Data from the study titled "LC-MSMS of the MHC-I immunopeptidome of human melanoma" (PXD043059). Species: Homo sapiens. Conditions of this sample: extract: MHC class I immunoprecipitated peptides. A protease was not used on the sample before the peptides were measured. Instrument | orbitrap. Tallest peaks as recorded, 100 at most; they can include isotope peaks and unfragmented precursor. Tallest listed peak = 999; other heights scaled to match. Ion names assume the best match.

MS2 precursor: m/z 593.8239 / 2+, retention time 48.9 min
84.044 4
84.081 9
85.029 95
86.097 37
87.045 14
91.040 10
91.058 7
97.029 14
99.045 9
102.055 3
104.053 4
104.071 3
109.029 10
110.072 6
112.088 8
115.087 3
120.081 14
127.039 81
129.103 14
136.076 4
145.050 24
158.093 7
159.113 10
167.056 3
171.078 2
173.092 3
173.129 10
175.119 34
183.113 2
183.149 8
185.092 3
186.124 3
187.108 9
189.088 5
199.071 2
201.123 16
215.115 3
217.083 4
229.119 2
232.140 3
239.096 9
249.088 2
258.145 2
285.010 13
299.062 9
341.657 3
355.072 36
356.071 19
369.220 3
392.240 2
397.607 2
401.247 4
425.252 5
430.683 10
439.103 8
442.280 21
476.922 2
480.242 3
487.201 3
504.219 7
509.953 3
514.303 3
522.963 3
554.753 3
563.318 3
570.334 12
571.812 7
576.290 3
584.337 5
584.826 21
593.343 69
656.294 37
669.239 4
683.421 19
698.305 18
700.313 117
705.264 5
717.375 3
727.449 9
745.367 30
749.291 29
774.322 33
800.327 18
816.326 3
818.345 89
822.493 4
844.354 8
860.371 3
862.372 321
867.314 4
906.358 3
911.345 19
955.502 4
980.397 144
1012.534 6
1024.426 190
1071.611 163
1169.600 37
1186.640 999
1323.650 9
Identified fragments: 175.119 y1, 232.140 y2, 442.280 y4, 570.334 y5, 683.421 y6, 1071.611 y9, 217.083 b2, 504.219 b4, 745.367 b6, 955.502 b8, 1012.534 b9, 158.093 y1-NH3, 215.115 y2-NH3, 425.252 y4-NH3, 822.493 y7-NH3, 199.071 b2-H2O, 487.201 b4-NH3, 189.088 a2, 717.375 a6, 1186.640 p, 84.044 imm(Q-NH3), 86.097 imm(L/I), 104.053 imm(M), 112.088 imm(R-NH3)
Putative peptide: DTMRLQPIGR
Confidence: probable, 90%
Modified residues: none | Bond coverage: 7 of 9 | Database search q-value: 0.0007 | From protein: Remodeling and spacing factor 1 (RSF1, Q96T23) | Protein's organism: Homo sapiens | Residues whose order the peaks leave open: M3-R4, P7-I8